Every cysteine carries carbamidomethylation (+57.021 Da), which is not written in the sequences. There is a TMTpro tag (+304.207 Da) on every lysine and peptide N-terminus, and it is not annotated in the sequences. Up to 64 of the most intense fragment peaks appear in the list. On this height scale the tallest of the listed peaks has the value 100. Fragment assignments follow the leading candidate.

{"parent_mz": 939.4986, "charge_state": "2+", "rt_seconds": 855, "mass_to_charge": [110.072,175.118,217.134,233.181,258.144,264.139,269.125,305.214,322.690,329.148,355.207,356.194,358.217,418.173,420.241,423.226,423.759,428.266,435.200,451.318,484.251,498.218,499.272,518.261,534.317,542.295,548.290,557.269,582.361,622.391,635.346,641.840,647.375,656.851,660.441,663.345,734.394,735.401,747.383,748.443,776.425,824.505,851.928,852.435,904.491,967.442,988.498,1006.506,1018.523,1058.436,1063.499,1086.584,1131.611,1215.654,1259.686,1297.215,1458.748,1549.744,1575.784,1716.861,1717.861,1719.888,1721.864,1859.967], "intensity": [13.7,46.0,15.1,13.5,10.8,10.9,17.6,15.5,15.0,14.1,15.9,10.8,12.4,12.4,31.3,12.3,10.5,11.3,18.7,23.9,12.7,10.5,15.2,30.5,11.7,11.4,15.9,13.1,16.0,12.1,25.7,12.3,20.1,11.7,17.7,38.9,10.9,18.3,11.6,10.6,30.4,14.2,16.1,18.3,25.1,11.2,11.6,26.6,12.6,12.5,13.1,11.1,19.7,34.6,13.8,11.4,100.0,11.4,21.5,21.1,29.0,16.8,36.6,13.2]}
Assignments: 175.12 = y1 +R; 435.20 = y3 +ME; 548.29 = y4 +L; 747.38 = y6 +QA; 1215.65 = y10; 1458.75 = y12 +GW; 420.24 = b1 +D; 663.35 = b3 +GW; 776.43 = b4 +I; 904.49 = b5 +Q; 1018.52 = b6 +N; 1131.61 = b7 +L; 1259.69 = b8 +Q; 418.17 = y3-NH3; 635.35 = a3; 356.19 = int IQN; 484.25 = int QNLQ; 305.21 = whole tag
Potential peptides:
- DGWIQNLQALMER, almost certain
PTMs: only the fixed ones
Theoretical neutral mass: 1876.9790 Da
Precursor error: +1.9 ppm
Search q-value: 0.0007
Organism: Homo sapiens
Residues the ladder does not order: G2-W3, M11-E12

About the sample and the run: Taxon: Homo sapiens. The sample: run type: fraction series; material: spinal cord tissue; extract: high-pH reversed-phase peptide fraction; fraction: 06. The protein sample was treated with trypsin for digestion. Tandem mass spectra were obtained on Orbitrap Astral by means of HCD fragmentation.